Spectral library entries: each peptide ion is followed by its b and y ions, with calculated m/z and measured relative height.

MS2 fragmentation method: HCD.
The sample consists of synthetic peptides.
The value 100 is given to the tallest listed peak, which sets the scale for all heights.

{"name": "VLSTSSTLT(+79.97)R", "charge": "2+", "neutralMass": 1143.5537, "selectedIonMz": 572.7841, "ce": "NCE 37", "x": [175.119,213.160,300.192,570.265,657.297,744.329,845.376,932.408,1045.493], "y": [26,100,9,6,14,23,20,59,7], "ion": ["y_1","b_2","b_3","y_4","y_5","y_6","y_7","y_8","y_9"]}

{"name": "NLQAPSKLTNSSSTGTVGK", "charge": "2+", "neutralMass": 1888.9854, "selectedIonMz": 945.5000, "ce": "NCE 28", "x": [147.113,204.134,228.134,303.203,356.193,427.230,461.272,562.320,649.352,732.389,736.384,767.907,823.416,831.936,852.494,872.447,888.479,937.458,953.541,1038.506,1067.584,1151.590,1279.685,1366.717,1463.770,1534.807,1686.866], "y": [3,31,25,19,71,74,12,12,7,60,11,67,43,51,22,6,17,100,6,33,11,28,6,4,86,21,6], "ion": ["y_1","y_2","b_2","y_3","b_3","b_4","y_5","y_6","y_7","y_15^2","y_8","y_16^2","y_9","y_17^2","b_8","b_18^2","y_18^2","y_10","b_9","y_11","b_10","y_12","y_13","y_14","y_15","y_16","b_17"]}

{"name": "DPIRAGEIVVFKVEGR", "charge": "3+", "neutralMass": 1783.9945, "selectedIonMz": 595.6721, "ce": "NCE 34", "x": [175.119,213.087,232.140,294.677,326.171,361.183,368.211,370.190,417.745,426.732,460.251,467.279,476.267,482.272,523.821,525.801,588.346,599.335,610.331,652.372,712.917,730.423,735.415,739.373,777.438,786.965,834.483,835.491,852.457,933.552,951.526,1050.594,1197.663], "y": [30,3,40,25,2,29,42,17,25,19,98,14,14,3,4,4,76,2,2,2,3,2,100,50,3,2,50,22,55,9,41,17,5], "ion": ["y_1","b_2","y_2","y_5^2","b_3","y_3","y_6^2","b_7^2","y_7^2","b_8^2","y_4","y_8^2","b_9^2","b_4","y_9^2","b_10^2","y_5","b_11^2","b_6","y_12^2","b_13^2","y_13^2","y_6","b_7","b_14^2","y_14^2","y_7","y_15^2","b_8","y_8","b_9","b_10","b_11"]}

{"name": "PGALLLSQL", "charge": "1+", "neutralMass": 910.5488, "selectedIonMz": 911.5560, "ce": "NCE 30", "x": [155.081,226.119,260.160,339.203,347.193,452.287,460.277,565.371,573.361,652.403,686.445,780.461], "y": [6,48,4,90,7,100,3,41,3,12,1,9], "ion": ["b_2","b_3","y_2","b_4","y_3","b_5","y_4","b_6","y_5","b_7","y_6","b_8"]}

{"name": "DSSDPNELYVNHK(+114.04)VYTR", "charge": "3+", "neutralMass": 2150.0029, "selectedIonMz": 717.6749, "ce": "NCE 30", "x": [175.119,203.066,276.167,290.098,405.125,439.230,459.251,516.273,538.298,565.807,647.339,703.881,768.402,780.436,825.423,873.950,917.495,931.463,974.979,1031.538,1130.607,1293.670,1406.754,1535.797], "y": [3,26,2,3,6,8,4,6,8,6,18,17,14,9,21,100,8,14,13,15,10,9,3,1], "ion": ["y_1","b_2","y_2","b_3","b_4","y_3","y_6^2","y_7^2","y_4","y_8^2","y_9^2","y_10^2","y_11^2","y_5","y_12^2","y_13^2","y_6","y_14^2","y_15^2","y_7","y_8","y_9","y_10","y_11"]}

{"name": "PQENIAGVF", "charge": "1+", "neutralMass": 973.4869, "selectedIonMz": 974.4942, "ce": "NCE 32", "x": [226.119,355.161,469.204,582.288,653.325,710.347,809.415], "y": [79,69,100,54,18,16,7], "ion": ["b_2","b_3","b_4","b_5","b_6","b_7","b_8"]}

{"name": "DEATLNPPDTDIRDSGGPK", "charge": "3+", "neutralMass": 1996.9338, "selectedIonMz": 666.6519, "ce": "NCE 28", "x": [147.113,245.077,316.114,415.230,417.162,445.241,523.267,530.246,580.781,629.307,644.289,677.833,734.855,791.397,829.453,841.921,877.439,1257.607], "y": [2,14,7,3,7,2,3,2,2,10,2,100,39,11,2,11,7,2], "ion": ["y_1","b_2","b_3","y_8^2","b_4","y_5","y_10^2","b_5","y_11^2","y_12^2","b_6","y_13^2","y_14^2","y_15^2","y_8","y_16^2","y_17^2","y_12"]}

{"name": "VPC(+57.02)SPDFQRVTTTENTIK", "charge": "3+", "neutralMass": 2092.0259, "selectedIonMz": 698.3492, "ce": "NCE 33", "x": [147.113,197.128,260.197,357.159,361.245,444.191,475.287,604.330,705.378,719.388,776.902,806.425,809.880,825.428,866.902,868.944,907.473,917.425,948.960,997.486,1006.542,1087.499], "y": [24,13,13,11,6,6,8,4,4,35,7,5,2,67,4,95,5,2,100,24,4,1], "ion": ["y_1","b_2","y_2","b_3","y_3","b_4","y_4","y_5","y_6","y_12^2","y_13^2","y_7","b_14^2","y_14^2","b_15^2","y_15^2","y_8","b_16^2","y_16^2","y_17^2","y_9","b_9"]}

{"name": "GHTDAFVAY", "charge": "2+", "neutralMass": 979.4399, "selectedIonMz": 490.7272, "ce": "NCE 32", "x": [182.081,195.088,253.118,296.135,411.162,482.199,629.268,728.336,799.373], "y": [100,11,39,6,9,29,73,30,7], "ion": ["y_1","b_2","y_2","b_3","b_4","b_5","b_6","b_7","b_8"]}

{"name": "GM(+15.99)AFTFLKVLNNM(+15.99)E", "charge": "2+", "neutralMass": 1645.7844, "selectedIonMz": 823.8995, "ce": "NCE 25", "x": [148.060,205.064,276.101,295.096,409.139,423.170,432.218,523.182,524.217,562.294,612.818,619.834,636.266,671.286,676.855,686.352,721.871,735.334,750.373,784.370,863.429,912.465,976.513,1011.533,1123.582,1124.617,1224.629,1238.660,1352.703,1371.698,1442.735], "y": [3,67,100,65,53,29,2,68,22,1,2,1,27,16,11,2,2,18,25,23,44,10,32,30,35,55,50,17,10,18,14], "ion": ["y_1","b_2","b_3","y_2","y_3","b_4","y_7^2","y_4","b_5","y_9^2","y_10^2","b_11^2","y_5","b_6","b_12^2","y_11^2","y_12^2","y_6","b_13^2","b_7","y_7","b_8","y_8","b_9","y_9","b_10","y_10","b_11","b_12","y_11","y_12"]}

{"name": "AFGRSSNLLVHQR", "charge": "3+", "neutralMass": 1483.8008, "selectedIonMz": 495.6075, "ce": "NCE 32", "x": [175.119,219.113,220.622,270.156,303.178,326.698,360.675,383.240,417.217,432.235,440.236,473.759,523.293,539.305,606.299,633.855,652.389,707.389,720.342,765.473,833.426,946.510,1045.579], "y": [23,3,24,15,16,6,8,3,7,2,69,2,2,100,4,31,36,21,54,3,49,20,7], "ion": ["y_1","b_2","y_3^2","y_4^2","y_2","y_5^2","b_7^2","y_6^2","b_8^2","b_4","y_3","b_9^2","b_10^2","y_4","b_6","y_11^2","y_5","y_12^2","b_7","y_6","b_8","b_9","b_10"]}

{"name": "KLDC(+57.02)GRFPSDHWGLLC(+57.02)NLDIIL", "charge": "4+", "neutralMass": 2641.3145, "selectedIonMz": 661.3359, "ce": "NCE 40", "x": [132.102,242.186,245.186,357.213,365.687,438.540,439.221,500.566,519.574,557.268,588.777,594.963,648.307,657.306,686.321,730.366,750.346,778.857,835.399,877.435,883.451,891.941,971.956,1028.978,1143.033,1176.547,1313.606], "y": [83,8,69,14,8,5,4,8,72,64,14,21,21,58,22,22,29,82,100,8,13,54,12,21,15,19,5], "ion": ["y_1","b_2","y_2","b_3","b_6^2","b_11^3","b_7^2","b_12^3","b_13^3","b_14^3","b_10^2","b_15^3","b_16^3","b_11^2","b_17^3","b_6","b_12^2","b_13^2","b_14^2","b_7","y_15^2","b_15^2","b_16^2","b_17^2","b_19^2","b_10","b_11"]}

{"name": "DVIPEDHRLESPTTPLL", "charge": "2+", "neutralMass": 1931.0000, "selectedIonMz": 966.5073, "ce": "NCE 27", "x": [215.103,245.186,328.187,342.239,443.286,641.387,646.318,728.419,745.368,795.892,802.918,806.368,844.418,859.460,900.960,908.994,962.469,1075.553,1126.647,1204.596,1291.628,1378.733,1590.776,1604.828], "y": [38,7,12,80,13,15,6,8,7,25,100,1,5,16,24,5,4,2,3,8,6,2,1,4], "ion": ["b_2","y_2","b_3","y_3","y_4","y_6","b_11^2","y_7","b_13^2","b_14^2","y_14^2","b_7","b_15^2","y_15^2","b_16^2","y_16^2","b_8","b_9","y_10","b_10","b_11","y_12","b_14","y_14"]}

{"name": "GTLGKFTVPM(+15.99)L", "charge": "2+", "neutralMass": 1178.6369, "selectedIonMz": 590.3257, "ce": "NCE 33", "x": [132.102,159.076,279.137,329.182,376.190,457.277,475.258,511.291,604.345,705.393,804.461,908.491,1021.575,1048.550], "y": [1,5,19,3,100,5,3,2,10,10,39,6,2,2], "ion": ["y_1","b_2","y_2","b_4","y_3","b_5","y_4","y_9^2","b_6","b_7","b_8","y_8","y_9","b_10"]}